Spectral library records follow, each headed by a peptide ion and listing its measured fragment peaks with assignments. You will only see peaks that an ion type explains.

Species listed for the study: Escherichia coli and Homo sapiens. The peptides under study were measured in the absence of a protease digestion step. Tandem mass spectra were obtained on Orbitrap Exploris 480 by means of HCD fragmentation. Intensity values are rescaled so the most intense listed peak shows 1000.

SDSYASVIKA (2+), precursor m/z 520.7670
add_peak(136.076, 1000) imm Y
add_peak(175.072, 664) a2+
add_peak(200.139, 118) y2-H2O+
add_peak(201.124, 301) y2-NH3+
add_peak(203.066, 961) b2+
add_peak(218.150, 755) y2+
add_peak(240.135, 302) int(ASV-H2O)
add_peak(258.145, 157) int(ASV)
add_peak(272.088, 270) b3-H2O+
add_peak(290.098, 296) b3+
add_peak(304.131, 79) int(SYA-H2O)
add_peak(322.140, 103) int(SYA)
add_peak(331.235, 241) y3+
add_peak(371.230, 115) int(ASVI)
add_peak(517.338, 363) y5+
add_peak(588.373, 665) y6+
add_peak(751.438, 315) y7+
add_peak(838.468, 600) y8+
Assignment confidence: 99%

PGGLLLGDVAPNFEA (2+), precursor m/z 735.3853
add_peak(120.081, 1000) imm F
add_peak(141.102, 33) int(AP-CO)
add_peak(143.118, 42) int(GL-CO)
add_peak(155.082, 70) b2+
add_peak(169.098, 36) int(AP)
add_peak(171.113, 34) int(GL)
add_peak(184.108, 72) a3+
add_peak(201.087, 431) y2-H2O+
add_peak(212.103, 667) b3+
add_peak(219.098, 54) y2+
add_peak(228.135, 34) int(GGL)
add_peak(234.124, 41) int(NF-CO)
add_peak(249.124, 105) int(FE-CO)
add_peak(262.118, 54) int(NF)
add_peak(277.119, 185) int(FE)
add_peak(283.141, 56) int(APN)
add_peak(297.193, 160) a4+
add_peak(325.188, 313) b4+
add_peak(343.162, 32) int(GDVA)
add_peak(348.157, 33) y3-H2O+
add_peak(359.172, 250) int(PNF)
add_peak(366.167, 56) y3+
add_peak(391.160, 48) int(NFE)
add_peak(410.277, 134) a5+
add_peak(438.272, 398) b5+
add_peak(488.214, 226) int(PNFE)
add_peak(523.362, 114) a6+
add_peak(551.357, 230) b6+
add_peak(559.250, 81) y5-H2O+
add_peak(560.241, 72) y5-NH3+
add_peak(577.261, 335) y5+
add_peak(608.380, 99) b7+
add_peak(648.295, 111) y6+
add_peak(705.396, 98) b8-H2O+
add_peak(723.405, 417) b8+
add_peak(804.456, 48) b9-H2O+
add_peak(822.473, 281) b9+
add_peak(875.502, 110) b10-H2O+
add_peak(893.509, 582) b10+
add_peak(1076.607, 39) a12+
add_peak(1087.575, 45) b12-NH3+
add_peak(1104.604, 415) b12+
Assignment confidence: 99%

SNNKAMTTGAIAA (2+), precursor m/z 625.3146
add_peak(157.134, 87) int(AI-CO)
add_peak(159.077, 33) int(TG)
add_peak(161.092, 440) y2+
add_peak(185.129, 160) int(AI)
add_peak(202.082, 105) b2+
add_peak(230.114, 47) int(TGA)
add_peak(242.150, 36) int(GAI)
add_peak(243.146, 34) int(NK)
add_peak(274.176, 54) y3+
add_peak(316.126, 28) b3+
add_peak(331.161, 53) int(TTGA)
add_peak(415.695, 36) b8-H2O++
add_peak(444.205, 217) b9-H2O++
add_peak(453.211, 137) b9++
add_peak(479.725, 81) b10-H2O++
add_peak(480.220, 84) b10-NH3++
add_peak(488.730, 88) b10++
add_peak(498.229, 22) b5-NH3+
add_peak(515.257, 94) b5+
add_peak(572.273, 22) b12-NH3++
add_peak(629.274, 23) b6-NH3+
add_peak(646.300, 130) b6+
add_peak(729.332, 32) b7-H2O+
add_peak(747.341, 71) b7+
add_peak(830.380, 25) b8-H2O+
add_peak(848.388, 44) b8+
add_peak(887.408, 60) b9-H2O+
add_peak(905.413, 254) b9+
add_peak(948.461, 67) a10+
add_peak(958.444, 232) b10-H2O+
add_peak(959.433, 210) b10-NH3+
add_peak(976.452, 1000) b10+
add_peak(1071.528, 22) b11-H2O+
add_peak(1072.510, 25) b11-NH3+
add_peak(1089.536, 85) b11+
Assignment confidence: 99%

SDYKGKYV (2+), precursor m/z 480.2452
add_peak(118.086, 173) y1+
add_peak(136.076, 1000) imm Y
add_peak(175.072, 236) a2+
add_peak(186.124, 150) int(KG)
add_peak(203.066, 245) b2+
add_peak(281.150, 240) y2+
add_peak(292.166, 179) int(YK)
add_peak(297.684, 24) y5++
add_peak(314.219, 107) int(KGK)
add_peak(349.187, 91) int(YKG)
add_peak(366.127, 47) b3+
add_peak(370.704, 33) y6-NH3++
add_peak(379.216, 337) y6++
add_peak(409.248, 38) y3+
add_peak(412.700, 108) b7-H2O++
add_peak(421.705, 143) b7++
add_peak(436.728, 54) y7++
add_peak(466.267, 259) y4+
add_peak(471.237, 47) prec-H2O++
add_peak(471.738, 47) prec-H2O++ isotope
add_peak(477.283, 152) int(YKGK)
add_peak(494.228, 24) b4+
add_peak(533.234, 45) b5-H2O+
add_peak(551.245, 70) b5+
add_peak(594.362, 300) y5+
add_peak(661.337, 23) b6-H2O+
add_peak(679.341, 175) b6+
add_peak(757.423, 200) y6+
add_peak(814.414, 28) a7+
add_peak(824.393, 74) b7-H2O+
add_peak(842.404, 101) b7+
add_peak(872.459, 47) y7+
Assignment confidence: 99%